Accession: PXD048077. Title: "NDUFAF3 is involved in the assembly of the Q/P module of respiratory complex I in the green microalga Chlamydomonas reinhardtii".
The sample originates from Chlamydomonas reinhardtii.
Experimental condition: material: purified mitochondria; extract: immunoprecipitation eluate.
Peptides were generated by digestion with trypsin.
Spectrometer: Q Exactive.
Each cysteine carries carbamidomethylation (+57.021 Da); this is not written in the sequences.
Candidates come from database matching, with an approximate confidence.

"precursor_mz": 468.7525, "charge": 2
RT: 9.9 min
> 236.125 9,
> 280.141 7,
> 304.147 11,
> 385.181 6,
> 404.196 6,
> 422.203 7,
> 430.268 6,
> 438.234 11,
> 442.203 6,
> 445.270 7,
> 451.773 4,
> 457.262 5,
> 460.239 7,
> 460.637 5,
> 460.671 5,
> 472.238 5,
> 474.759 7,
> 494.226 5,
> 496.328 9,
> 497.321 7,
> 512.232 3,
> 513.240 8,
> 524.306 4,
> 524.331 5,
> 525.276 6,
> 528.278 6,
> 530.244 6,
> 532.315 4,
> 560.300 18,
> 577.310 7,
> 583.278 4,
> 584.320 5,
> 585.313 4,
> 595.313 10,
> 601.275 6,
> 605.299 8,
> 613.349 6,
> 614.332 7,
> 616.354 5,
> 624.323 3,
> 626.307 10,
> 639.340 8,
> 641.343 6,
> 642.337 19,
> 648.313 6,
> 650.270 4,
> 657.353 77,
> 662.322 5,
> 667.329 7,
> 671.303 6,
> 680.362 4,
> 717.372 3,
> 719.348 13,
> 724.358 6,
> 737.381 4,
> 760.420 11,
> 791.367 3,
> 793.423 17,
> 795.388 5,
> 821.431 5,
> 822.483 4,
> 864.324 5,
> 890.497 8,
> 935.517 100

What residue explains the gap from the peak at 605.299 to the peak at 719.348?
The residue mass of asparagine (N) is 114.043, which matches the gap of 114.049.

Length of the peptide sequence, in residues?
9 residues.

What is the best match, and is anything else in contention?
{"AAHPDLNAK": "98%"}

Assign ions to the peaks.
657.353: y6, 560.300: y5, 719.348: b7, 639.340: y6-H2O, 605.299: b6, 460.239: prec-NH3++, 280.141: b3, 577.310: a6, 445.270: y4

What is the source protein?
HMG box domain-containing protein (CHLRE_17g702650v5, A0A2K3CP12), residues 345 to 353.

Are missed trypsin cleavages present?
Zero.